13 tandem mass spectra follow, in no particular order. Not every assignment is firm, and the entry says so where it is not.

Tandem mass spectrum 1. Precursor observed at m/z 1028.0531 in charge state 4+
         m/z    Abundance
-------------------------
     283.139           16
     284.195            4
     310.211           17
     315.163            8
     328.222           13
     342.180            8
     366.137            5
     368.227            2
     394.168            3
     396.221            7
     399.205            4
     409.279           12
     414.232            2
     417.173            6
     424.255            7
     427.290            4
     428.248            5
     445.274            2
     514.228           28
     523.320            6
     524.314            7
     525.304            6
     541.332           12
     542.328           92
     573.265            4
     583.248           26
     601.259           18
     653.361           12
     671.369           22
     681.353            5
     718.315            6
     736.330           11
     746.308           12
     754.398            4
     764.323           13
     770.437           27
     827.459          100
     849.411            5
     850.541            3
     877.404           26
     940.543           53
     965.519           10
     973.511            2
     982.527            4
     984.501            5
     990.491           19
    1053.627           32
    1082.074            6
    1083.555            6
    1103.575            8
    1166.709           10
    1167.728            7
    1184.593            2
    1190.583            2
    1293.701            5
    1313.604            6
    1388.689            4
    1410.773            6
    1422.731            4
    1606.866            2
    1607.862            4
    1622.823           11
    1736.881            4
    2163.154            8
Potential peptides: no peptide assigned

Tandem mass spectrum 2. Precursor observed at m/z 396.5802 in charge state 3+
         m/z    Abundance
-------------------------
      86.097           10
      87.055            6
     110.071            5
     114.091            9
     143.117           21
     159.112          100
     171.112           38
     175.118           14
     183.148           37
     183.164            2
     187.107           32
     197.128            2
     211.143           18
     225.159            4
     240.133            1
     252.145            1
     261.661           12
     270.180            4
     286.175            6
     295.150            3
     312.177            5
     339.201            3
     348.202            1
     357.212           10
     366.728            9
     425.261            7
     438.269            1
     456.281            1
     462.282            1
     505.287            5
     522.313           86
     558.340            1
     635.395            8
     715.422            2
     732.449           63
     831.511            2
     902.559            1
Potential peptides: unassigned

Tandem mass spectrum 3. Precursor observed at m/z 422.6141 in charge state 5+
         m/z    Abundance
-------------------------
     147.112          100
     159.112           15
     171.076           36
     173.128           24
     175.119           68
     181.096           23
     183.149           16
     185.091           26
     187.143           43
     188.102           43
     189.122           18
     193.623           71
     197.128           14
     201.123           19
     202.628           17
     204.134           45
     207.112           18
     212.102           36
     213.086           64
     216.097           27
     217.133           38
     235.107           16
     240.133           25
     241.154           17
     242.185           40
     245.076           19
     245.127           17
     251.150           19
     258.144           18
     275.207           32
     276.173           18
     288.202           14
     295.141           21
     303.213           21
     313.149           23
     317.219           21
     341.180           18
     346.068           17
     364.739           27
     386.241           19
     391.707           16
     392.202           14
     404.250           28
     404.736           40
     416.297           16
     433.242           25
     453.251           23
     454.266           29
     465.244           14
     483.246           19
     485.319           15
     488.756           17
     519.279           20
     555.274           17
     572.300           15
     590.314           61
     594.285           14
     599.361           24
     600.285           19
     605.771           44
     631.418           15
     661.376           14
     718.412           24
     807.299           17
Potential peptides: unidentified

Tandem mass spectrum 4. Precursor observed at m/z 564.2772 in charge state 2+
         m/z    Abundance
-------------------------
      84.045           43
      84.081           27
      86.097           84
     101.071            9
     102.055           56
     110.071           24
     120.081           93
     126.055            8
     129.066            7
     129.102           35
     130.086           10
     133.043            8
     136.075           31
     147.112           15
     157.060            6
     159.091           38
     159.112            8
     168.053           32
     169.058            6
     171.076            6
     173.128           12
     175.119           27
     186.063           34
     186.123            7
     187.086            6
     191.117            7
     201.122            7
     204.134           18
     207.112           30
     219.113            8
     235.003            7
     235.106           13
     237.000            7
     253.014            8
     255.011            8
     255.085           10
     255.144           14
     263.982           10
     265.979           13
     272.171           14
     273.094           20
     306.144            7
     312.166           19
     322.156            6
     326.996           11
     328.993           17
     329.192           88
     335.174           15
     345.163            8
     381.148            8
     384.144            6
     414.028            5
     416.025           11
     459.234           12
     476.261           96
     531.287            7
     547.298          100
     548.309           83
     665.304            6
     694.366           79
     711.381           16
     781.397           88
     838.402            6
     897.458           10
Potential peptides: no reliable match

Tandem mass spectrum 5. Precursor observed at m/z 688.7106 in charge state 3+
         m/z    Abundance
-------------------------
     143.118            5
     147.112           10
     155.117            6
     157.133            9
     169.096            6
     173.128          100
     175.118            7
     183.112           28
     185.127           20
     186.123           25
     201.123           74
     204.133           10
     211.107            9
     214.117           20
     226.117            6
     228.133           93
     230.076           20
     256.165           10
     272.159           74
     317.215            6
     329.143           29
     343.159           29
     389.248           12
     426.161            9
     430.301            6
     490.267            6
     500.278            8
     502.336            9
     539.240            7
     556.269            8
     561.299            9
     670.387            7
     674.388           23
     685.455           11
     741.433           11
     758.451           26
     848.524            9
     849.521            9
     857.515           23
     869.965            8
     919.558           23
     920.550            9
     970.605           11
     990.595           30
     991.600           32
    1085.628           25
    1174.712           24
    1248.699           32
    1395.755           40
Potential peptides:
1. INVNDIFYDLVQQINKK	99%
Molecular formula: C94H150N24O28 | Explained intensity: 36% | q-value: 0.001 | Protein match: small monomeric GTPase (5571900, Q16W03) | Protein positions: 151-167 | Residues whose order the peaks leave open: I1-N2, V3-D5, N15-K16
Peaks accounted for: 147.112 (y1+), 389.248 (y3+), 502.336 (y4+), 758.451 (y6+), 857.515 (y7+), 970.605 (y8+), 1085.628 (y9+), 1248.699 (y10+), 1395.755 (y11+), 228.133 (b2+), 556.269 (b5+), 211.107 (b2-NH3+), 539.240 (b5-NH3+), 329.143 (int VND), 343.159 (int NDI), 426.161 (int FYD)

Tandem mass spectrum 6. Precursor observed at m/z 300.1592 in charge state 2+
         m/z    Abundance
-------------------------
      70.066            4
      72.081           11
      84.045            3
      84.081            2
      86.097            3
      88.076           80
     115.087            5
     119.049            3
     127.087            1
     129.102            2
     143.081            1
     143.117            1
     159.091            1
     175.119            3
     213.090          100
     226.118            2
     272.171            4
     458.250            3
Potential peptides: not identified

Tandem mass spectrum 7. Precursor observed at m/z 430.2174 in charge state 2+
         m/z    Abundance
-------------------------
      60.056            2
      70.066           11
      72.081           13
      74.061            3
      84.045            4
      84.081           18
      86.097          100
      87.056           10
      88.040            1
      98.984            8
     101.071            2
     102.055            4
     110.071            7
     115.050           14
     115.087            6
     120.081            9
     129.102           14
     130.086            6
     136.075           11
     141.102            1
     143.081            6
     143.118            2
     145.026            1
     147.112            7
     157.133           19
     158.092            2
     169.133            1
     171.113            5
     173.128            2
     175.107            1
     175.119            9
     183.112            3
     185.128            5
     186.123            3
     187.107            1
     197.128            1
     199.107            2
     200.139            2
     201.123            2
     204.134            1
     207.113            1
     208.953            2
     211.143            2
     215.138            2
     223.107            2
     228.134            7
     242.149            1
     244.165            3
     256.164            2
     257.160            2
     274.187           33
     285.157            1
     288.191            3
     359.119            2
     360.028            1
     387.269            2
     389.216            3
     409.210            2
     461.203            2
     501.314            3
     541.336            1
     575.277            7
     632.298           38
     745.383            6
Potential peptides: not identified

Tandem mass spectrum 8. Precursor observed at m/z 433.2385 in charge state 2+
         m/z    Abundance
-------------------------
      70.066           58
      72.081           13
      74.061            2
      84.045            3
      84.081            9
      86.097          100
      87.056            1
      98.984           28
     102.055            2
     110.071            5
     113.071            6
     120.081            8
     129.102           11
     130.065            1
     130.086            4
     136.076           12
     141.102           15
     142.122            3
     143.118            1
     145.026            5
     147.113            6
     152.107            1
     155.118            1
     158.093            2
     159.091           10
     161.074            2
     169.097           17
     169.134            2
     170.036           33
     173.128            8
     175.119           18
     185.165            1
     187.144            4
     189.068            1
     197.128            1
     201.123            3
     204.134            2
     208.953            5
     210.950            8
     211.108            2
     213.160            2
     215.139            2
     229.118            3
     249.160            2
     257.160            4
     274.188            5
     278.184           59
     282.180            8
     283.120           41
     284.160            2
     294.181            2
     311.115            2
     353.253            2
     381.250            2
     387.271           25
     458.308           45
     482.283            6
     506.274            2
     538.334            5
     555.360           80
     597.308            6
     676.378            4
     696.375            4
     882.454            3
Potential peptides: unassigned

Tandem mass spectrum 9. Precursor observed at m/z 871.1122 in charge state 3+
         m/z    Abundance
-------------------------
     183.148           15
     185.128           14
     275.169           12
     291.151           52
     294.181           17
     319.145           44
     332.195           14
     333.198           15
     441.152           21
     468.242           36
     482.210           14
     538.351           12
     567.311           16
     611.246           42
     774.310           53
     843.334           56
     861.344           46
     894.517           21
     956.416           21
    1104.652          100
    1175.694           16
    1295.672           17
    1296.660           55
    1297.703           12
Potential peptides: unassigned

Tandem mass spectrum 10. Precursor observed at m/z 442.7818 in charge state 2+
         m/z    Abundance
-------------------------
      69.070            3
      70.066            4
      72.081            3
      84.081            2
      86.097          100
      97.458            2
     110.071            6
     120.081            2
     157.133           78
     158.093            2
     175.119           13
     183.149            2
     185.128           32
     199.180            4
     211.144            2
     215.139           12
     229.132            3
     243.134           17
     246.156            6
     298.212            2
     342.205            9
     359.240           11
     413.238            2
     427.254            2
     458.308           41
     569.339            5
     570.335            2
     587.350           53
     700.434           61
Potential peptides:
1. AIIEVLAR	95%
Molecular formula: C40H73N11O11 | Explained intensity: 94% | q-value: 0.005 | Protein match: Annexin (AaeL_AAEL011302, A0A1S4FST7) | Protein positions: 43-50 | Residues whose order the peaks leave open: A1-I2
Peaks accounted for: 175.119 (y1+), 246.156 (y2+), 359.240 (y3+), 458.308 (y4+), 587.350 (y5+), 700.434 (y6+), 185.128 (b2+), 298.212 (b3+), 427.254 (b4+), 158.093 (y1-NH3+), 229.132 (y2-NH3+), 569.339 (y5-H2O+), 342.205 (y6-NH3++), 157.133 (a2+), 215.139 (int IE-CO), 243.134 (int IE), 413.238 (int EVLA), 72.081 (immonium V), 86.097 (immonium L/I)

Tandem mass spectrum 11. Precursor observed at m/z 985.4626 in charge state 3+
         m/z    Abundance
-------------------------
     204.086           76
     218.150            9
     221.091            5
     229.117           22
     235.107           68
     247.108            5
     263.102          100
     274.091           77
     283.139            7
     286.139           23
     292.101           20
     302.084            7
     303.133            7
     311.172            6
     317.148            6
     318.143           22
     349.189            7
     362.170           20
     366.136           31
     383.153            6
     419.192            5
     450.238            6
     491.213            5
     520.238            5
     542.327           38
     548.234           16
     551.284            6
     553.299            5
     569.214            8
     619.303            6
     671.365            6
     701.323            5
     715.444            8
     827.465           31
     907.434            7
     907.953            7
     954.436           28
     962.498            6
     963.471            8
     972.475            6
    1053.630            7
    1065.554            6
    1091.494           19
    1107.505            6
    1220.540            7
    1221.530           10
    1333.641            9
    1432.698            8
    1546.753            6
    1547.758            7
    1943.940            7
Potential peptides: no confident match

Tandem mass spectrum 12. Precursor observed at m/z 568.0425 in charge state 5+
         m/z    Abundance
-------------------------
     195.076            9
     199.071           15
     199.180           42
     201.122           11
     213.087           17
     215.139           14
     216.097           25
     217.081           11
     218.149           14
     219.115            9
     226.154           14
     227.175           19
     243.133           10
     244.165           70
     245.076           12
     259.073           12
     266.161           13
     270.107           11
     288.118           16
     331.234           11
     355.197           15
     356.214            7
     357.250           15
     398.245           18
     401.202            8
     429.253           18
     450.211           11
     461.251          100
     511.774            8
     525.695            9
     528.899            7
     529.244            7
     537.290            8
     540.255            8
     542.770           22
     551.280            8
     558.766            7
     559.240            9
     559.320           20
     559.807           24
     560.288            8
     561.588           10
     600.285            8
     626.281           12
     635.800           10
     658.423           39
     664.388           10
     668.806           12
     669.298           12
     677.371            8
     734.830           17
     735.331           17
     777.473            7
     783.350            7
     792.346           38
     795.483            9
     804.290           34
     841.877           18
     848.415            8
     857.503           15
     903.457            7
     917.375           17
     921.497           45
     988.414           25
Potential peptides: not identified

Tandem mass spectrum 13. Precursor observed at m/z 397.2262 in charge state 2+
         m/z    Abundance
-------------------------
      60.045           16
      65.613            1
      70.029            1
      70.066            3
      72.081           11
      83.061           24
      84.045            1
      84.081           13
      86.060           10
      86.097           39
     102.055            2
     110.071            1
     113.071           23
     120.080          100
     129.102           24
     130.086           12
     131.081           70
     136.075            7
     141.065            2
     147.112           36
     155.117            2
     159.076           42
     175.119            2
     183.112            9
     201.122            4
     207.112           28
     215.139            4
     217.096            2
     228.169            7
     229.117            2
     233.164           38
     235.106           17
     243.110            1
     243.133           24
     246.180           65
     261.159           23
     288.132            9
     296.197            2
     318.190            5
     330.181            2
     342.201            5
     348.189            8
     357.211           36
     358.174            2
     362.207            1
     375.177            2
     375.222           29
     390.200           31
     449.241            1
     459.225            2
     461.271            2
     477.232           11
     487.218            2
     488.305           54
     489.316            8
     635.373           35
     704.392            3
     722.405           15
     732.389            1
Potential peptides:
1. ASFIEVK	98%
Molecular formula: C37H60N8O11 | Explained intensity: 89% | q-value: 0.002 | Residues whose order the peaks leave open: none
Peaks accounted for: 147.112 (y1+), 246.180 (y2+), 375.222 (y3+), 488.305 (y4+), 635.373 (y5+), 318.190 (y5++), 722.405 (y6+), 159.076 (b2+), 129.102 (y1-H2O+), 130.086 (y1-NH3+), 228.169 (y2-H2O+), 357.211 (y3-H2O+), 704.392 (y6-H2O+), 141.065 (b2-H2O+), 288.132 (b3-H2O+), 131.081 (a2+), 201.122 (int EV-CO), 207.112 (int SF-CO), 215.139 (int IE-CO), 217.096 (int SF-H2O), 229.117 (int EV), 233.164 (int FI-CO), 235.106 (int SF), 243.133 (int IE), 261.159 (int FI), 330.181 (int SFI-H2O), 342.201 (int IEV), 348.189 (int SFI), 390.200 (int FIE), 477.232 (int SFIE), 60.045 (immonium S), 72.081 (immonium V), 84.045 (immonium E-H2O), 84.081 (immonium K-NH3), 86.097 (immonium L/I), 102.055 (immonium E), 120.080 (immonium F)

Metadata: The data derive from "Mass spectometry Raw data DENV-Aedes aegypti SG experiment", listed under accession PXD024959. Species listed for the study: Aedes aegypti and Dengue virus. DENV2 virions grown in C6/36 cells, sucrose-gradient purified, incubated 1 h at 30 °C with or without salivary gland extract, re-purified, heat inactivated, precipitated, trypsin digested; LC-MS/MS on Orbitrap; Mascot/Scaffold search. The digesting enzyme was trypsin.